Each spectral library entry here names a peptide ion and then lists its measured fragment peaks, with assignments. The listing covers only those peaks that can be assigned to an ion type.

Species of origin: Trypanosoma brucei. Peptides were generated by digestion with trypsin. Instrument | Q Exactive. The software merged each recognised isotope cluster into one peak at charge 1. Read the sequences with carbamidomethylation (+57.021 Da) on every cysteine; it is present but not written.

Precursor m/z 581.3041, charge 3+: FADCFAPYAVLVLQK
101.072	13	Q immonium
120.081	100	F immonium
130.087	27	y1-NH3
136.076	92	Y immonium
147.112	15	y1
388.257	9	y3
487.328	9	y4
600.405	25	y5
699.475	21	y6
712.271	9	b6
770.505	9	y7
Match probability: 0.99

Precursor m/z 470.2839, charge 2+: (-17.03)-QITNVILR
175.119	92	y1
197.128	49	a2
198.089	5	internal-TN-H2O
199.181	20	internal-IL-CO
216.098	41	internal-TN
225.123	8	b2
227.175	22	internal-IL
271.176	9	y2-NH3
288.203	80	y2
326.172	21	b3
401.287	100	y3
440.217	15	b4
500.357	62	y4
539.281	5	b5
597.367	5	y5-NH3
614.398	38	y5
698.423	7	y6-NH3
715.444	20	y6
Match probability: 0.99

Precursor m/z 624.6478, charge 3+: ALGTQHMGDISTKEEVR
101.071	28	Q immonium
102.056	28	E immonium
110.072	61	H immonium
157.134	45	a2
175.120	65	y1
185.129	15	b2
274.188	18	y2
481.268	14	y8++
660.365	16	y5
744.386	100	y6-NH3
796.366	49	b8
1133.567	16	y10
1401.690	26	y12
1669.791	15	y15-H2O
1687.804	54	y15
Match probability: 0.99

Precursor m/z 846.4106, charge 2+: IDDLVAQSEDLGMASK
129.103	9	y1-H2O
201.124	15	a2
229.118	23	b2
234.145	8	y2
305.183	10	y3
328.187	9	internal-DLV
344.146	100	b3
429.235	24	a4
443.215	23	internal-DDLV
457.229	18	b4
493.245	17	y5
606.329	17	y6
721.355	9	y7
937.430	30	y9
1048.467	16	y10-NH3
1065.491	11	y10
1136.527	70	y11
1235.594	20	y12
Match probability: 0.99